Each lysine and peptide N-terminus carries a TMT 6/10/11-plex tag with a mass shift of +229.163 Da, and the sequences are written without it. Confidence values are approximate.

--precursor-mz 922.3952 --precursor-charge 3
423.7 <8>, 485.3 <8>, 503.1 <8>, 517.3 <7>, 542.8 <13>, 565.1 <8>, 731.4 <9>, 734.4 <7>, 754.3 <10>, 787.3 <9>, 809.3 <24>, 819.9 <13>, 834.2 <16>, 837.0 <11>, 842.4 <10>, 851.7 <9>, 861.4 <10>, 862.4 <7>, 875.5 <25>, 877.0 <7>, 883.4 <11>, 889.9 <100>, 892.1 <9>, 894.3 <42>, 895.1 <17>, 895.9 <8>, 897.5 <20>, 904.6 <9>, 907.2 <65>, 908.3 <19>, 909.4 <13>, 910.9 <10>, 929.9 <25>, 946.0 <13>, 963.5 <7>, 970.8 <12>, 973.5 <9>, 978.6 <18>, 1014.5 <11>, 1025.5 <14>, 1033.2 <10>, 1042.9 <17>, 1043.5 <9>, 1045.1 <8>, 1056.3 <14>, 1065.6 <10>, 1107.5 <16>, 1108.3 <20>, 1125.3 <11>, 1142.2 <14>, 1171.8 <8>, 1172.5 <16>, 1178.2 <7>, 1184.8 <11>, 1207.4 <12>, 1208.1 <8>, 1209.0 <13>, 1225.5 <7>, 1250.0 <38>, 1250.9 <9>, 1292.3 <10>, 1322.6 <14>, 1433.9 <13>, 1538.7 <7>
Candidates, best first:
1. ALQGDEENKNDDAPEEQAS[Phospho]S[Phospho]: 99%
Modifications: phosphorylation on S19 and phosphorylation on S20
Chemical formula: C100[13C]8H173N27[15N]2O51P2
Share of listed intensity explained: 37%
Backbone bonds with an ion: 9 of 19
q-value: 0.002
Protein match: E3 SUMO-protein ligase RanBP2 (Nup358, A0A0B4K7J2)
Location: 2699-2718
Neutral mass: 2764.164 Da
Order not fixed by the main ion series: A1-E7, N8-K9, N10-D11, P14-E15
What each peak is:
889.9  parent-98^3
907.2  y7
894.3  b12^2
809.3  y7-98
897.5  y13^2
908.3  y7+i
978.6  y8 or b14^2
1107.5  b16^2
1322.6  y11
1207.4  b18^2
837.0  b11^2
1043.5  b15^2
1171.8  b17^2

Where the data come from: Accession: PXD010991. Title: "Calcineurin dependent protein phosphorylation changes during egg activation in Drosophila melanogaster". This sample is of Drosophila melanogaster origin. Sample details: material: mature oocytes and activated unfertilized eggs (mixed in TMT set); extract: global proteome (high-pH reversed-phase fractions combined); mixed conditions: control and calcineurin-perturbed germline, oocyte and activated egg. Digestion of the proteins employed trypsin. Spectra were acquired on Orbitrap Fusion. The fragment scans are low resolution (about ±0.5 m/z).